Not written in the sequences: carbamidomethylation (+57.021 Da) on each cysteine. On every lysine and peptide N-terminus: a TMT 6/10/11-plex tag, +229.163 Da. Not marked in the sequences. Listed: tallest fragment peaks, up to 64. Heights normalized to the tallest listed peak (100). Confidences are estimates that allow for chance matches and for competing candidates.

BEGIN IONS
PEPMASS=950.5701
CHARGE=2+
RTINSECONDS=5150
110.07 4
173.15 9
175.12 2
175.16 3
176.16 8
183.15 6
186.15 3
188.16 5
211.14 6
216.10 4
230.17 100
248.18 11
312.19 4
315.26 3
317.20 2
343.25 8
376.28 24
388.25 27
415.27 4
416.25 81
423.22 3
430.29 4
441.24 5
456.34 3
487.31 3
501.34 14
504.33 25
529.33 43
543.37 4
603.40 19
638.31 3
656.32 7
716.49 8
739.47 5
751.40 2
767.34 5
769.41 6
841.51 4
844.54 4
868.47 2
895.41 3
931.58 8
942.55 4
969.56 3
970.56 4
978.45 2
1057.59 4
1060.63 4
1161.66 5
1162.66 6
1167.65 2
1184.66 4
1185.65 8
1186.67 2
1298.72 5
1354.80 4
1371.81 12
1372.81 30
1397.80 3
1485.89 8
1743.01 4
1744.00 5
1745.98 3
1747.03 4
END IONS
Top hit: WLPLTESQIVQK
Probability correct: 0.99
Mods: only the fixed ones; Molecular formula: C83[13C]8H148N18[15N]2O23; Theoretical neutral mass: 1899.1235 Da; Error: +1.1 ppm; Explained intensity: 69%; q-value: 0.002; Protein match: Apoptotic chromatin condensation inducer in the nucleus (Acin1, Q9JIX8); Species: Mus musculus; Peptide ends: one end was not made by the enzyme
Ion assignments:
int. LP-28: 183.15
int. LP: 211.14
int. SQ: 216.10
intact tag: 230.17
int. PLT: 312.19
y1: 376.28
a1: 388.25
b1: 416.25
int. PLTE: 441.24
y2-17: 487.31
a2: 501.34
y2: 504.33
b2: 529.33
y3: 603.40
int. PLTESQ: 656.32
y4: 716.49
b4: 739.47
y5: 844.54
y6: 931.58
b6: 969.56
y7: 1060.63
y8: 1161.66
y8 iso1: 1162.66
b8: 1184.66
y10: 1371.81

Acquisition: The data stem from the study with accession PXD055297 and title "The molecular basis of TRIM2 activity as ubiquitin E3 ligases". The study covers Homo sapiens and Mus musculus. Lysis, reduction/alkylation, SP3 trypsin digestion, TMT isobaric labelling, pooling, offline high pH reversed-phase fractionation; nanoLC C18 with DDA on Orbitrap Fusion Lumos, positive mode. Recorded for this sample: method: TMT isobaric labelling, high pH reversed-phase fractionation, nanoLC-MS/MS DDA; fraction: fraction 7. The protein sample was treated with trypsin for digestion. MS/MS fragmentation: HCD.